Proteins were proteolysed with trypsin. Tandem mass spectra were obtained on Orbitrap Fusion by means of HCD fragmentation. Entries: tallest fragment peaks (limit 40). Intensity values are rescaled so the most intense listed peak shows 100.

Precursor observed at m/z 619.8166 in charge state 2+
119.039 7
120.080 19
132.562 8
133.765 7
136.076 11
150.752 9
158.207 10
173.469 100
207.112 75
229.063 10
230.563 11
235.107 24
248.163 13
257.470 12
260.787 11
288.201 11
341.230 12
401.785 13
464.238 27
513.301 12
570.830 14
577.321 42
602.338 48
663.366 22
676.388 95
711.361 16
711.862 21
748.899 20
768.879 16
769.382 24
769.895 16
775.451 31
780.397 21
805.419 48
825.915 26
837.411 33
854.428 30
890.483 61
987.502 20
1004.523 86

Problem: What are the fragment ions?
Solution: y6 676.388, y9 1004.523, a2 207.112, y8 890.483, y5 577.321, y7 775.451, y4 464.238, b2 235.107, y9-NH3 987.502, imm F 120.080, y2 248.163

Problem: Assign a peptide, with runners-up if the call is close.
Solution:
* SFNDVVLDTTK	99%